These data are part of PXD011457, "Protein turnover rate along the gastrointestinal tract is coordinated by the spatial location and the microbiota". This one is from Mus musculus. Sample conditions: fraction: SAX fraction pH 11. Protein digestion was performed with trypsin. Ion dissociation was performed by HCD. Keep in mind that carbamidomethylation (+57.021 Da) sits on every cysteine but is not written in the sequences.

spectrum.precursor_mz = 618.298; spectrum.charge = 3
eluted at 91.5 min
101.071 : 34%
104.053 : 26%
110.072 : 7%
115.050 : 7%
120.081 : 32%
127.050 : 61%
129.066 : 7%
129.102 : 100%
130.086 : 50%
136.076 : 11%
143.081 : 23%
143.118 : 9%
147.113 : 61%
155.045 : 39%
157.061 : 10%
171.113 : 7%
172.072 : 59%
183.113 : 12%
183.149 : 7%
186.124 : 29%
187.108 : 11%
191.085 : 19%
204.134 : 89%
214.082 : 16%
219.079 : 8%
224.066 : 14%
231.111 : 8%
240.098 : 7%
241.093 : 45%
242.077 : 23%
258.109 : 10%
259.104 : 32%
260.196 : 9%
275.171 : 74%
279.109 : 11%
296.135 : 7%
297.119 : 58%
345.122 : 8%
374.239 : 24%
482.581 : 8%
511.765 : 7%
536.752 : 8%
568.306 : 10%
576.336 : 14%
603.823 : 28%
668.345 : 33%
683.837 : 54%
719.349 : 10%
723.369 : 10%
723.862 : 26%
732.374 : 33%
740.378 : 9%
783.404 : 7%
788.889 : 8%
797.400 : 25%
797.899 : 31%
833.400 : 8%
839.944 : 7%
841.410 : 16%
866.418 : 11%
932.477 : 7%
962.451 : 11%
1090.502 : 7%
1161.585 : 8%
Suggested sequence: GNSMQEALRFGCQVAGK (99%)
Molecular formula: C76H125N25O25S2
Explained intensity: 70%
Cleavages seen: 13 of 16
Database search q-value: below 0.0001
Taxon: Mus musculus
Interpreted peaks: 129.102 is y1-H2O; 204.134 is y2; 275.171 is y3; 147.113 is y1; 172.072 is b2; 130.086 is y1-NH3; 241.093 is b3-H2O; 155.045 is b2-NH3; 101.071 is Q immonium; 668.345 is y12²⁺; 732.374 is y13²⁺; 120.081 is F immonium; 259.104 is b3; 797.899 is y14²⁺; 186.124 is y2-H2O; 603.823 is y11²⁺; 723.862 is y13-NH3²⁺; 104.053 is M immonium; 374.239 is y4; 242.077 is b3-NH3; 191.085 is SM-CO internal; 841.410 is y15²⁺; 187.108 is y2-NH3; 866.418 is y8; 723.369 is y13-H2O²⁺; 568.306 is y10²⁺; 258.109 is QE internal; 719.349 is y7; 143.118 is VA-CO internal; 788.889 is y14-H2O²⁺; 231.111 is a3; 219.079 is SM internal; 129.066 is AG internal; 171.113 is VA internal; 240.098 is QE-H2O internal; 511.765 is y9²⁺